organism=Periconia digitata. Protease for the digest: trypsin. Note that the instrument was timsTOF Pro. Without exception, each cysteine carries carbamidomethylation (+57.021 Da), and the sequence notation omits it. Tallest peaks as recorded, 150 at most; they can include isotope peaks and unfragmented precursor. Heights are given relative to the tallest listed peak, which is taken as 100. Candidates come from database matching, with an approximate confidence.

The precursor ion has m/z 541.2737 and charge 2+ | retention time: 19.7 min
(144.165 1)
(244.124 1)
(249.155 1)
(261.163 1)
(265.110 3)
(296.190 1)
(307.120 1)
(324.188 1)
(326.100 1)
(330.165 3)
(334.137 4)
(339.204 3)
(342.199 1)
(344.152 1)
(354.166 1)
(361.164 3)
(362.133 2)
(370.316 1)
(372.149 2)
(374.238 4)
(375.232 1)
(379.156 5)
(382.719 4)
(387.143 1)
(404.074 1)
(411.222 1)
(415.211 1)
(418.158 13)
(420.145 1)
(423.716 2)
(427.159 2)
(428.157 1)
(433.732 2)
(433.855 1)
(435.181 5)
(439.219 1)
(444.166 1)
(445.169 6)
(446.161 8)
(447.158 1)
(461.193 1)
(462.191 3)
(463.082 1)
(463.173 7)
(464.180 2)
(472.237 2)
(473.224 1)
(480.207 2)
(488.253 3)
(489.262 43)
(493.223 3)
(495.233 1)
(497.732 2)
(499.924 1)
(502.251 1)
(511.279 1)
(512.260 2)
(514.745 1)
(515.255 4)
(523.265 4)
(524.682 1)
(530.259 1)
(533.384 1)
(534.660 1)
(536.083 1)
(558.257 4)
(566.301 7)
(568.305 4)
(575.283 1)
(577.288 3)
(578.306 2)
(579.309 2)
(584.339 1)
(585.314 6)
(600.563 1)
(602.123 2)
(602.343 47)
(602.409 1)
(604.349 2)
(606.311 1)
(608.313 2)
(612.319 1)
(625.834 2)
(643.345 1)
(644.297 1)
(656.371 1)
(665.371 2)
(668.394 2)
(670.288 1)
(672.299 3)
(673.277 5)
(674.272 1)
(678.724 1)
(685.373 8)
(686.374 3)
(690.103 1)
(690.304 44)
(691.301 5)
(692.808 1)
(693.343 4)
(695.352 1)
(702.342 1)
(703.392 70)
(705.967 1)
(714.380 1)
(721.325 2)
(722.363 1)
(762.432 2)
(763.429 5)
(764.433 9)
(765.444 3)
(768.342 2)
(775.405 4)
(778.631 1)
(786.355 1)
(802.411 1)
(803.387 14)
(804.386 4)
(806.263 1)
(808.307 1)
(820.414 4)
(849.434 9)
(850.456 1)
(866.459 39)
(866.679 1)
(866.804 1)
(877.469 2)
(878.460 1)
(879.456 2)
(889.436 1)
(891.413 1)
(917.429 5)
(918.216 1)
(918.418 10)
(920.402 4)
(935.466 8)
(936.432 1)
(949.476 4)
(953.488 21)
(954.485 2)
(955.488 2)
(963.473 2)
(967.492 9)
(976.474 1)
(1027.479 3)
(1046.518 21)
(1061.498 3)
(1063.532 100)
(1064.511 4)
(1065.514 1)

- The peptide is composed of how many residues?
  The peptide has 9 residues.

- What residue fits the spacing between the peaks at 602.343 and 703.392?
  Gap of 101.049 observed, consistent with residue mass 101.048 for threonine (T).

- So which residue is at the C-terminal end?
  Lysine [K].

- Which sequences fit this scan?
  QSYTLDLNK - 0.99

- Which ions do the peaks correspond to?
  703.39: y6+ | 602.34: y5+ | 690.30: b6-H2O+ | 489.26: y4+ | 866.46: y7+ | 953.49: y8+ | 803.39: b7-H2O+ | 918.42: b8-NH3+ | 849.43: y7-NH3+ | 935.47: y8-H2O+ | 685.37: y6-H2O+ | 463.17: b4-NH3+ | 585.31: y5-NH3+ | 917.43: b8-H2O+ | 691.30: b6-H2O+ isotope | 379.16: b3+ | 804.39: b7-H2O+ isotope | 374.24: y3+ | 493.22: YTLD internal | 462.19: b4-H2O+ | 686.37: y6-H2O+ isotope | 330.17: TLD internal | 954.49: y8+ isotope | 433.73: y7++ | 472.24: y4-NH3+ | 480.21: b4+ | 464.18: b4-NH3+ isotope | 955.49: y8+ 2nd isotope | 362.13: b3-NH3+ | 584.34: y5-H2O+ | 342.20: LDL internal | 575.28: b5-H2O+ | 244.12: y2-NH3+

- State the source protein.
  Succinate dehydrogenase [ubiquinone] iron-sulfur subunit, mitochondrial (PDIGIT_LOCUS14779, A0A9W4USW5), residues 96 to 104.

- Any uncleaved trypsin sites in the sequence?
  None.

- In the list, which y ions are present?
  y3, y4, y5, y6, y7 and y8.

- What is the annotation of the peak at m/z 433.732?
  m/z 433.732 represents y7++, namely the last 7 residues (YTLDLNK), charge 2+.